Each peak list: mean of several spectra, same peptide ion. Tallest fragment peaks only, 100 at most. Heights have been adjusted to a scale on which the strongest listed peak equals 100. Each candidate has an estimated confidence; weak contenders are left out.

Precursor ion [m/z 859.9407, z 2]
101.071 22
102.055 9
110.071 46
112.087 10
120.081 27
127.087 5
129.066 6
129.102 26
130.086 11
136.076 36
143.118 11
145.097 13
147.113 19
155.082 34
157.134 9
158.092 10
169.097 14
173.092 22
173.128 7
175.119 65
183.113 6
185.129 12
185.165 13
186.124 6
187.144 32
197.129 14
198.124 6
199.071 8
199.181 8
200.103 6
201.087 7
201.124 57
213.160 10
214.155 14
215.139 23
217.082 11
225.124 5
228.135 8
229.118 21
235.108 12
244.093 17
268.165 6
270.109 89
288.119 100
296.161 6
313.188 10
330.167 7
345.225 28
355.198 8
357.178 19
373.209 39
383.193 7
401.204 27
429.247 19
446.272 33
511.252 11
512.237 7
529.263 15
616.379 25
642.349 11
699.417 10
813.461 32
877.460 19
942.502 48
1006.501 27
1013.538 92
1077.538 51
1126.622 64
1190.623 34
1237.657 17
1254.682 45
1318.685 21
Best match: ATDIQLAENM[+15.9949]GITGLR, probability 99%
PTMs: oxidation on M10
Calculated monoisotopic mass: 1717.8669 Da
Share of listed intensity explained: 79%
Cleavages seen: 11 of 15
From protein: Histidine biosynthesis bifunctional protein HisB (hisB, P06987)
Protein positions: 132-147
Order taken from the database: A1-T2, N9-M10, G11-I12, G14-L15
Ions assigned:
175.12	y1 +R
345.23	y3 +GL
446.27	y4 +T
616.38	y6 +GI
877.46	y8 +NM[+15.9949]
1006.50	y9 +E
1077.54	y10 +A
1190.62	y11 +L
1318.69	y12 +Q
173.09	b2 +AT
288.12	b3 +D
401.20	b4 +I
529.26	b5 +Q
642.35	b6 +L
158.09	y1-17
429.25	y4-17
699.42	y7-64
813.46	y8-64
942.50	y9-64
1013.54	y10-64
1126.62	y11-64
1254.68	y12-64
155.08	b2-18
270.11	b3-18
383.19	b4-18
511.25	b5-18
512.24	b5-17
145.10	a2
373.21	a4
157.13	int(LA-28)
185.13	int(LA)
187.14	int(IT-28)
197.13	int(IT-18)
199.07	int(TD-18)
201.09	int(AE)
201.12	int(DI-28)
215.14	int(IT)
217.08	int(TD)
229.12	int(DI)
244.09	int(EN)
313.19	int(QLA)
330.17	int(TDI)
357.18	int(DIQ)
101.07	immonium Q
102.06	immonium E
112.09	immonium R-17

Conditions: The sample comes from Escherichia coli. The data were collected using HCD fragmentation.